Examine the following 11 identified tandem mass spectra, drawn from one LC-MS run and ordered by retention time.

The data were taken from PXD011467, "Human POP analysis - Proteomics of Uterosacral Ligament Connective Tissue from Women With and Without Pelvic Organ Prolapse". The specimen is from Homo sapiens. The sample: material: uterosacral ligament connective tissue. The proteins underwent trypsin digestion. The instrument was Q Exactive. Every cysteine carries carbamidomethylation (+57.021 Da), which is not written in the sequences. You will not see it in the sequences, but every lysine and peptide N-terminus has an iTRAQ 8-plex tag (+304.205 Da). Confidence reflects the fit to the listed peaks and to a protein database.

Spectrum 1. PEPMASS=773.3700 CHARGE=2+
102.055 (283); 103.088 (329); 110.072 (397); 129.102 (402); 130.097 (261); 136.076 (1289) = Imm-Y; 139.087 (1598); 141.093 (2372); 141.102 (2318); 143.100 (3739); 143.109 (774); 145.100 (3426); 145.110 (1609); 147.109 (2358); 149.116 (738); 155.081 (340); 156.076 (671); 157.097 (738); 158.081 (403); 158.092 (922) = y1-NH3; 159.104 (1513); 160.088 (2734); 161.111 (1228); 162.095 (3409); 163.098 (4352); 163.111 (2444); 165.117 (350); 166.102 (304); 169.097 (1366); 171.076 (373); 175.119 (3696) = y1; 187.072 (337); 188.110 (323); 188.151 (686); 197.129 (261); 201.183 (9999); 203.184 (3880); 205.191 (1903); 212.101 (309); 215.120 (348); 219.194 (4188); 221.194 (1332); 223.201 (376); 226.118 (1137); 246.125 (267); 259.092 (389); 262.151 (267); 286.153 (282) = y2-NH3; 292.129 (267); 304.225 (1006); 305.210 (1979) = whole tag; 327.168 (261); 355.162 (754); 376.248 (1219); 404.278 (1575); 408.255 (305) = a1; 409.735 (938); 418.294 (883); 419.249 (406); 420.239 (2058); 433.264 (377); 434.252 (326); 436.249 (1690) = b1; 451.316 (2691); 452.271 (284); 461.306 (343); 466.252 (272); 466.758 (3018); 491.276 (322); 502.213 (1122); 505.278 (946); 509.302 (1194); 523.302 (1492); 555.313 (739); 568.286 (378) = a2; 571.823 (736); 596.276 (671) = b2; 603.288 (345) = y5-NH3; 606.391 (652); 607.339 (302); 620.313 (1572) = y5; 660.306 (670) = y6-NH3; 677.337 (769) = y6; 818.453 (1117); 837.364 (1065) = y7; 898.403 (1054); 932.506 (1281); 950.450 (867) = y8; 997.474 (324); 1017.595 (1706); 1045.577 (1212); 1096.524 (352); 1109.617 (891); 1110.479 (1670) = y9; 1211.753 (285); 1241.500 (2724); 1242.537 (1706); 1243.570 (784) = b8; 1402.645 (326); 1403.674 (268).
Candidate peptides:
#1 MCICGPGYQR, highly likely

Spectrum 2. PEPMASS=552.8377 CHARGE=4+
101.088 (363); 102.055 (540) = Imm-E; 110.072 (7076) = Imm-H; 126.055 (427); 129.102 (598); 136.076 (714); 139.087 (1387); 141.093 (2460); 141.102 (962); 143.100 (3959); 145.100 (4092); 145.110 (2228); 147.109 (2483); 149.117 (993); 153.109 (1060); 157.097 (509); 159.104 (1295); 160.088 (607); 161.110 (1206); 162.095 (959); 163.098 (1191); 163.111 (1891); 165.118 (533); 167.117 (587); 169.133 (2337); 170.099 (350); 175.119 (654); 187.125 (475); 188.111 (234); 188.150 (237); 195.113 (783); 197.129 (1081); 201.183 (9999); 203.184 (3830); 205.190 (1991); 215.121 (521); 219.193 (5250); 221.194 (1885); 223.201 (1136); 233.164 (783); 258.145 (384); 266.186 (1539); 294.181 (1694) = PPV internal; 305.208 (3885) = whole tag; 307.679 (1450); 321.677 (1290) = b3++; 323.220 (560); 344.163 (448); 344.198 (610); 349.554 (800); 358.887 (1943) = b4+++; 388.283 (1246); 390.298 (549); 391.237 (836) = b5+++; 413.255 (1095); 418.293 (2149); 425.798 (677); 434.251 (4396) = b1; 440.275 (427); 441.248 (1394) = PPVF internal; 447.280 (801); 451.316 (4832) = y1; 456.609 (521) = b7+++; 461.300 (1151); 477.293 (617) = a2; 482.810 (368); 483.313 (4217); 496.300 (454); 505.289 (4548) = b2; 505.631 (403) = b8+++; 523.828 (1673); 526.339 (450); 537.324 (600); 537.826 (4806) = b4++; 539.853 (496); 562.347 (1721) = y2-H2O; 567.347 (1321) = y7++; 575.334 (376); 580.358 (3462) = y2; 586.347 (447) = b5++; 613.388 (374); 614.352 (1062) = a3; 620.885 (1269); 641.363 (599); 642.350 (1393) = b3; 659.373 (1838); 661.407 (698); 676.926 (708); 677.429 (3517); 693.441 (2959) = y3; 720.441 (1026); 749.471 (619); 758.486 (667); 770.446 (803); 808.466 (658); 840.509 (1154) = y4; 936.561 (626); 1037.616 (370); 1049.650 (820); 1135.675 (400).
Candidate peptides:
#1 EAHKPPVFIEK selected as M+1, almost certain

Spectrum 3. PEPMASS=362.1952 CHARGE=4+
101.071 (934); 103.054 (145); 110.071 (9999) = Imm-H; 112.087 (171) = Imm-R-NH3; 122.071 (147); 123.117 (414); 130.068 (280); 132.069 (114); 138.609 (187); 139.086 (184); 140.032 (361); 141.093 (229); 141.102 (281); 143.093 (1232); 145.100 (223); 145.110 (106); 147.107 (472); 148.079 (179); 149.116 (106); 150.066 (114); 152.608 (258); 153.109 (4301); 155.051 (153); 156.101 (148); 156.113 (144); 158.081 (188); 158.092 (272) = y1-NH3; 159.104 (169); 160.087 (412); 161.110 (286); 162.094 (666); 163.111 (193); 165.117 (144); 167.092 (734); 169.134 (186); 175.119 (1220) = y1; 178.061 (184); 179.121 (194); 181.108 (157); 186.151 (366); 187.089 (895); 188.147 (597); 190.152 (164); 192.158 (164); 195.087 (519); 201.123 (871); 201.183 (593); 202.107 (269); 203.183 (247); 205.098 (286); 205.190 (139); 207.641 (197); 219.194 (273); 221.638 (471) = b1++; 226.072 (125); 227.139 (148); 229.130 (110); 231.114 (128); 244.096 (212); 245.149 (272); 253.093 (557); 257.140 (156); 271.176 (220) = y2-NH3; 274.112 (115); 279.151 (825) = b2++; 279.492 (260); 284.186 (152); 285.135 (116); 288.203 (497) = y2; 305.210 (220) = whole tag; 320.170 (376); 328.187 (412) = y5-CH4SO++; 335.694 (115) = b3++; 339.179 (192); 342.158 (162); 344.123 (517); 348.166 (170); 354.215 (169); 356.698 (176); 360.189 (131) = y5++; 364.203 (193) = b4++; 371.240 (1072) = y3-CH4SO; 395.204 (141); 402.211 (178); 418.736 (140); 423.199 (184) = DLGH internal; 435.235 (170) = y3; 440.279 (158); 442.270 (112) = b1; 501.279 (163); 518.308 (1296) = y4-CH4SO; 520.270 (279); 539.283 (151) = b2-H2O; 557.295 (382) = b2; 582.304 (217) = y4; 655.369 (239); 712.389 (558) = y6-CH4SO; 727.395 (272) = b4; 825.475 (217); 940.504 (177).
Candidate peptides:
#1 HDLGHFM[Oxidation]LR, highly likely

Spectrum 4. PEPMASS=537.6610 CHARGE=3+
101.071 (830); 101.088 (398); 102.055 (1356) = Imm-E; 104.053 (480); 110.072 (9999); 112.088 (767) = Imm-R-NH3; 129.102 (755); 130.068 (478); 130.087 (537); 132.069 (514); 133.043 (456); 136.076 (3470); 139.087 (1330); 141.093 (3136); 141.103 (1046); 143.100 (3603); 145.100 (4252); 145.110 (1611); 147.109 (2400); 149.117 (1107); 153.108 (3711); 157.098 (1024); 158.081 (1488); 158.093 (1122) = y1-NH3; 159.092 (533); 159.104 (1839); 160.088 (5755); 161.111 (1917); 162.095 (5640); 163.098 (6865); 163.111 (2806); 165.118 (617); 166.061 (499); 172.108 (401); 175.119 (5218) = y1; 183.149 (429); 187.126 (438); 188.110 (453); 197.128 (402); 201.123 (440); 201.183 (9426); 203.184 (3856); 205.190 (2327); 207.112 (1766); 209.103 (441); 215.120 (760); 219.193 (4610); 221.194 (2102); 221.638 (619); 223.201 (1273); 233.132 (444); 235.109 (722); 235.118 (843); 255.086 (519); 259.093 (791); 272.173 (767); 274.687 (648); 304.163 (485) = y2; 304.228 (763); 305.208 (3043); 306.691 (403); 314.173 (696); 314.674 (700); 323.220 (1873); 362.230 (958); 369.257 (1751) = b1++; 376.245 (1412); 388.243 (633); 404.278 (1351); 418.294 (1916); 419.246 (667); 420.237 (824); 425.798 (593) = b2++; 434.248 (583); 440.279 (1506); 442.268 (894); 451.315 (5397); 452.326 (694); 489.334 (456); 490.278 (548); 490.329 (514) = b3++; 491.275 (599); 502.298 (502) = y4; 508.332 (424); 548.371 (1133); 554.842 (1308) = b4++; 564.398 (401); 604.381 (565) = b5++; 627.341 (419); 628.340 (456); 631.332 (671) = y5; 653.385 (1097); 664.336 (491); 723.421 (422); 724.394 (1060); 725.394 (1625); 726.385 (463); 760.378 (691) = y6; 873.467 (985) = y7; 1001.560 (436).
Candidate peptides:
#1 KIEEVVER selected as M+1, highly likely

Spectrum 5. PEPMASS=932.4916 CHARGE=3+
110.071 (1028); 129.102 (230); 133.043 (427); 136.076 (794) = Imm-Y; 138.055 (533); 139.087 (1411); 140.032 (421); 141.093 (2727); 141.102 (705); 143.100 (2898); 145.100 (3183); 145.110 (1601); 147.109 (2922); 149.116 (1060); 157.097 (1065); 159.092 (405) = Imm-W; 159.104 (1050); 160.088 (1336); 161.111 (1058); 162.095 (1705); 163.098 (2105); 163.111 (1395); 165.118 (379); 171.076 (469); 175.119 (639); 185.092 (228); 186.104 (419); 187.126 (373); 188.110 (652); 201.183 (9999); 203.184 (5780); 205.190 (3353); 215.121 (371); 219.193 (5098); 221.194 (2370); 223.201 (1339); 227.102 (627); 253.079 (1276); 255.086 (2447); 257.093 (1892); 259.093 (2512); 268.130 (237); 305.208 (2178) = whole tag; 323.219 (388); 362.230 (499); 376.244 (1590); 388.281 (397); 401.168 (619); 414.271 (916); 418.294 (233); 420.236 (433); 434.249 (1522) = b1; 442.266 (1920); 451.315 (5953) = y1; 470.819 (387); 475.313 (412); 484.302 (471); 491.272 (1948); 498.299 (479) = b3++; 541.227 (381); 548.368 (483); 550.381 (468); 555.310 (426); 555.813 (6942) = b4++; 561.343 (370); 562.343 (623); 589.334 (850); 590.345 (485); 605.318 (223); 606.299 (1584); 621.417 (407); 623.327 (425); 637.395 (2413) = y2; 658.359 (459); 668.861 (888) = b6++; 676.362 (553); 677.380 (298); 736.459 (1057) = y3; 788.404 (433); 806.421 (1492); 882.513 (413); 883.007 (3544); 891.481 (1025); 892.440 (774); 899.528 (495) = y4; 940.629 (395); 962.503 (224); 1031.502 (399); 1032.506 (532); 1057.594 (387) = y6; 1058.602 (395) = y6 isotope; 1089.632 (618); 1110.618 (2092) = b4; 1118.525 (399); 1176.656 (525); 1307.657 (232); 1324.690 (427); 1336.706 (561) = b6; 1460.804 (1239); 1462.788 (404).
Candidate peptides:
#1 EKEDPEPSTDGTYVWK selected as M+2, almost certain

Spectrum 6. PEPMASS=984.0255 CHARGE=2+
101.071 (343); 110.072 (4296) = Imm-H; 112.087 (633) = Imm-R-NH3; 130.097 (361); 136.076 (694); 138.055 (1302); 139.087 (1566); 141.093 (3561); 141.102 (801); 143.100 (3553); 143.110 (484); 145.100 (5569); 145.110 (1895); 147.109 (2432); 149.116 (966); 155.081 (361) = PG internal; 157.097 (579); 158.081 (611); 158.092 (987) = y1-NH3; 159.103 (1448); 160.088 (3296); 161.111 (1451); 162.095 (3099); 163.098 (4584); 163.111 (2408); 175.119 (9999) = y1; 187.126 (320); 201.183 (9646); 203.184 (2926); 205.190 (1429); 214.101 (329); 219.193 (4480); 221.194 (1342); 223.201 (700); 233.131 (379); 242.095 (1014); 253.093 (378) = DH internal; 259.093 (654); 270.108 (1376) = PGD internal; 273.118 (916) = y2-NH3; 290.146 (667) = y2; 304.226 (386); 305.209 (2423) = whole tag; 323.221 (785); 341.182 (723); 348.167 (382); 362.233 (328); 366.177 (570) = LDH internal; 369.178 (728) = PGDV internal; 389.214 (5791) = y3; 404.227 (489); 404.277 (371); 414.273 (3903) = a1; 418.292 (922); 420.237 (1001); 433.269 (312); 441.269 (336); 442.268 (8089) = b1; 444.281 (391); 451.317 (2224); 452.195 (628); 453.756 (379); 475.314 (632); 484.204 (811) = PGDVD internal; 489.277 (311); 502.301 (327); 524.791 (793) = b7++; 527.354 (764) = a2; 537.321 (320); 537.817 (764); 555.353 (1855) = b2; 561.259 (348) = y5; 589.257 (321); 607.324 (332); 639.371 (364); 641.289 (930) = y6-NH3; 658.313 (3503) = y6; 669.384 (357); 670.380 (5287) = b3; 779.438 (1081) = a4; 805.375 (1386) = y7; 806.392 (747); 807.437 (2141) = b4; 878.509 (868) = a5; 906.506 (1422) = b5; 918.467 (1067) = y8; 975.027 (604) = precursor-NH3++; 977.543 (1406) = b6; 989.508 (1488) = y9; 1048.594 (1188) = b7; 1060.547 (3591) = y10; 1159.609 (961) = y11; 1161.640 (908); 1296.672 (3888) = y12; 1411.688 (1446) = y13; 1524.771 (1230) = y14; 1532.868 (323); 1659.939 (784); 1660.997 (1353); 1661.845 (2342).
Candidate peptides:
#1 HLDHVAALFPGDVDR selected as M+1, almost certain

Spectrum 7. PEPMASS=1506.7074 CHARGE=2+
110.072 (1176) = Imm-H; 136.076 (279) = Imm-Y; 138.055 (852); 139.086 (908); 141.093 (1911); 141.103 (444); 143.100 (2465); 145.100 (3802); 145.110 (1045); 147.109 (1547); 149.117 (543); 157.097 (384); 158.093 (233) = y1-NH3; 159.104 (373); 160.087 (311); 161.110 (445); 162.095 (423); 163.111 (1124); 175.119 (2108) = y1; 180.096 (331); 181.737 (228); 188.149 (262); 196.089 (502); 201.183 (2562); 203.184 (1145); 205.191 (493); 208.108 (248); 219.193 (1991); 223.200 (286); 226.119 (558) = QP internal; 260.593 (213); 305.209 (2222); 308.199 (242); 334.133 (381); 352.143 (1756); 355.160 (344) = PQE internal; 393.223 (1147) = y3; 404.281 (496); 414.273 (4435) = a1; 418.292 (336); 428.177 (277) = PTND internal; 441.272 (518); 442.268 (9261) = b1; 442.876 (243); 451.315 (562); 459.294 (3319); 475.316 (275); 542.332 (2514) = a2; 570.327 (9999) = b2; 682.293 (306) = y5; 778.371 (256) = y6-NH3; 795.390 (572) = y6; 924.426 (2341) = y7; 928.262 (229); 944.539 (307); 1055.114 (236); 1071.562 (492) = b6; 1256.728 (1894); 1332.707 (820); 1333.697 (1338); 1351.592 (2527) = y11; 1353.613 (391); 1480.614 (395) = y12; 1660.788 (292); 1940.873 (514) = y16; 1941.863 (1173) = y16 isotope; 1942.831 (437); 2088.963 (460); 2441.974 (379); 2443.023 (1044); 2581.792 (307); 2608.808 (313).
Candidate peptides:
#1 HQPQEFPTYVEPTNDEICEAFR selected as M+1, highly likely

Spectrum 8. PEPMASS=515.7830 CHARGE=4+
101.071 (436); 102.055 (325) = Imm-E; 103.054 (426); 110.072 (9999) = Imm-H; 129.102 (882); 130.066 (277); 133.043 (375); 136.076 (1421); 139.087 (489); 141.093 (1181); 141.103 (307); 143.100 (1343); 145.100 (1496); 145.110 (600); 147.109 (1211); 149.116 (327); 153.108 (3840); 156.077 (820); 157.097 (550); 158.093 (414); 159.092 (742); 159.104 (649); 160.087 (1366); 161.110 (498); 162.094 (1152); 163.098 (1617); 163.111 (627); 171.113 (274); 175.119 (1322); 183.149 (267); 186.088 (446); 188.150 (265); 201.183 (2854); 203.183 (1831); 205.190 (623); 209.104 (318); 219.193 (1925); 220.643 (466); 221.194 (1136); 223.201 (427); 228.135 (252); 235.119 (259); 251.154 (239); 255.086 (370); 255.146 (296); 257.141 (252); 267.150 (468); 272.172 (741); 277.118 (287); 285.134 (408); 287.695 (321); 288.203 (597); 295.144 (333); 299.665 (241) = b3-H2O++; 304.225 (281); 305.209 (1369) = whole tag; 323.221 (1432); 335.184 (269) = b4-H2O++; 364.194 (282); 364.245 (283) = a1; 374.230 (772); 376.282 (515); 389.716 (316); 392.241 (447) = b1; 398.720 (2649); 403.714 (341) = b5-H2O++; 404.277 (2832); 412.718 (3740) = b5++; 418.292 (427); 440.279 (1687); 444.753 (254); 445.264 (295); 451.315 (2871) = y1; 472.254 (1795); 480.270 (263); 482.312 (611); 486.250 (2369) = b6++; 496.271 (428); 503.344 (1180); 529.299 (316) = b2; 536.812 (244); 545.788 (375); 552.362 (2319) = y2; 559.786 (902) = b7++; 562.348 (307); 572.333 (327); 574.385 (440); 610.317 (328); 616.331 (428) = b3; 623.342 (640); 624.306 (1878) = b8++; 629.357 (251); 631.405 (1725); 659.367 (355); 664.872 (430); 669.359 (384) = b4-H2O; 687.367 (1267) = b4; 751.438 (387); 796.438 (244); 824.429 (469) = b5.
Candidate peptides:
#1 SHSAHFFEFLTK selected as M+1, almost certain

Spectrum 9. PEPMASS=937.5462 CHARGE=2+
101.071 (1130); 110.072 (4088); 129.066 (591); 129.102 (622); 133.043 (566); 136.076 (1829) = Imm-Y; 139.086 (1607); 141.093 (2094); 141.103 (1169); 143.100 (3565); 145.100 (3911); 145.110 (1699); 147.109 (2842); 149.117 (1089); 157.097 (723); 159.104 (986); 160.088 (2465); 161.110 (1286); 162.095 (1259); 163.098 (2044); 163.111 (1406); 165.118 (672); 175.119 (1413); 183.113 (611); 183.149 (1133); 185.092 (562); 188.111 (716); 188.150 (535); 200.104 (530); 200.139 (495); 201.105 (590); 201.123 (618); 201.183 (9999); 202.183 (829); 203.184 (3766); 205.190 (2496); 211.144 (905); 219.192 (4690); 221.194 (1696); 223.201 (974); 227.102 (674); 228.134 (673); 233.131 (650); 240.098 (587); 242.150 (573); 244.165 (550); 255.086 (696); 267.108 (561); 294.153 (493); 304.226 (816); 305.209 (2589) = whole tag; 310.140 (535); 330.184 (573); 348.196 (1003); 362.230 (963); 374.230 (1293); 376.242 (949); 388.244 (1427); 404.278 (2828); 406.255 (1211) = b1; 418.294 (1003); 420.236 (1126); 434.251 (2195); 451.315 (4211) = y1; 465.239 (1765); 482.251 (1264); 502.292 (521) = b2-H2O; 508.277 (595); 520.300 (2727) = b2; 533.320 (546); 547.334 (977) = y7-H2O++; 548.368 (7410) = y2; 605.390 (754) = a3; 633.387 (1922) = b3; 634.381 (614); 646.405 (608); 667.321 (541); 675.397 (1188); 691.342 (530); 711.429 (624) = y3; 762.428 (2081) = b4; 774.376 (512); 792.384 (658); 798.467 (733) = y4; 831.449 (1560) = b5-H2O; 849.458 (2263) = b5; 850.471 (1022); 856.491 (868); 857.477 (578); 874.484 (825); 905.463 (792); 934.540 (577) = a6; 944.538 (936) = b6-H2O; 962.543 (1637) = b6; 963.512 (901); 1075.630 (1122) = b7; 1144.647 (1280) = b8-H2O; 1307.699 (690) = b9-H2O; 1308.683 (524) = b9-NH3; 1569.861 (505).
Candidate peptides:
#1 TNLESILSYPK selected as M+1, almost certain

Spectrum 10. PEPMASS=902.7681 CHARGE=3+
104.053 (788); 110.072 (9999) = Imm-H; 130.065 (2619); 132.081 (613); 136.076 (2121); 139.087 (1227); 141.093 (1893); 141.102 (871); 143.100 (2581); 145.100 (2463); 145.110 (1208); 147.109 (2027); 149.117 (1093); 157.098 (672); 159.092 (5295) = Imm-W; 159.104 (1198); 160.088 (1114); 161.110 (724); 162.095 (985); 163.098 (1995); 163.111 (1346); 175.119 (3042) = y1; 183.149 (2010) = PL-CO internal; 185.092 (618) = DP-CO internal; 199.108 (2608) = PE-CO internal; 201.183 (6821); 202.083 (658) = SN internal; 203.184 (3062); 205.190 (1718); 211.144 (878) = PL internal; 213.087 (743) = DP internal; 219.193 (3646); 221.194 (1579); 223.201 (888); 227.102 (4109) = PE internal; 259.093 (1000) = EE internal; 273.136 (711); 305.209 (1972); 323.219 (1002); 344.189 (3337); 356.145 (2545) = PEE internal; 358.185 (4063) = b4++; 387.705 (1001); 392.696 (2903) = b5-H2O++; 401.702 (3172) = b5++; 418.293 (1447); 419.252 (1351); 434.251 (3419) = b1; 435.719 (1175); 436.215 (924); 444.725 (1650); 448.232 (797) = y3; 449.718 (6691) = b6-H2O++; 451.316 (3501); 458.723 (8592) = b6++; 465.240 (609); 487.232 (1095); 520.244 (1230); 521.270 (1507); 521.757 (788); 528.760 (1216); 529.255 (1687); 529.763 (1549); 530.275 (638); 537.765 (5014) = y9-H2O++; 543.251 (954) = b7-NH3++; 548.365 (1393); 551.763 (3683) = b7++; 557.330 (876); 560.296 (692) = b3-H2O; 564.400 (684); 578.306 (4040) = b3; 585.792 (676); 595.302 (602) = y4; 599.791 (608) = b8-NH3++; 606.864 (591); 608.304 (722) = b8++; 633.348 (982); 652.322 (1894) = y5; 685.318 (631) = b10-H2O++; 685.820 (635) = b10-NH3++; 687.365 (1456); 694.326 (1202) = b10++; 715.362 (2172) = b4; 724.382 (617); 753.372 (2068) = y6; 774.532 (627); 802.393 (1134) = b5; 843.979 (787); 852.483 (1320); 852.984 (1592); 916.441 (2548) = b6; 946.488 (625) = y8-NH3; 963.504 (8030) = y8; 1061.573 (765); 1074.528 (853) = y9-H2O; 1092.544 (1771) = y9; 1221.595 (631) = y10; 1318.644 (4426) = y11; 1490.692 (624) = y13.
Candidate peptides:
#1 ESGHSNWLGDPEEPLTGFSWR selected as M+1, almost certain

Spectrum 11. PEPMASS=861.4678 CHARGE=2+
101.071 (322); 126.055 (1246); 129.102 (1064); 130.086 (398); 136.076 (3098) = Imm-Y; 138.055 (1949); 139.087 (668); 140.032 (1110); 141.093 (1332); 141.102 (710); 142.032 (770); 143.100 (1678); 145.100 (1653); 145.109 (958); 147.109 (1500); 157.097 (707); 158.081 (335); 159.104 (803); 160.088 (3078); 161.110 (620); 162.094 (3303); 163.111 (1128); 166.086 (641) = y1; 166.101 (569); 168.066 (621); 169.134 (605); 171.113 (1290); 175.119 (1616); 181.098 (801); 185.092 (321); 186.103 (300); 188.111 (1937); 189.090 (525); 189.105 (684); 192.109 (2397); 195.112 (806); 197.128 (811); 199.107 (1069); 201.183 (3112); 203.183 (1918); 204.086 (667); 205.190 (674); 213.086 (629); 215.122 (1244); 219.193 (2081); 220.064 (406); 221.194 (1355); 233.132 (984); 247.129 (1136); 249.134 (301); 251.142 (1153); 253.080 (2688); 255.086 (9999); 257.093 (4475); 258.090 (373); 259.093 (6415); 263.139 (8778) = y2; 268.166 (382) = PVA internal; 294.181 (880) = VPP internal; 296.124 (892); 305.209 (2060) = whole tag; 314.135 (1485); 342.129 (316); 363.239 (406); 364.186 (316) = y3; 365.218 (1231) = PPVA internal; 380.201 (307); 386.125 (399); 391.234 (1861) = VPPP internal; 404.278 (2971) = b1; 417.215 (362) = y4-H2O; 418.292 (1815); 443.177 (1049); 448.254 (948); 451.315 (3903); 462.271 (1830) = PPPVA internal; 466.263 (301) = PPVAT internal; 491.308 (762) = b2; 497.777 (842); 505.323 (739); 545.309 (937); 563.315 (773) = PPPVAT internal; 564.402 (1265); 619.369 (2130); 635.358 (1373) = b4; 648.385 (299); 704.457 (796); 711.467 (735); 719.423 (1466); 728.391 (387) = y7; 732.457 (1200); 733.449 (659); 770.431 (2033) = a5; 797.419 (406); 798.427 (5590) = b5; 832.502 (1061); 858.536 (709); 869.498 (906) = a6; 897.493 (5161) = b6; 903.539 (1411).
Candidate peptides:
#1 VSSGYVPPPVATPF, almost certain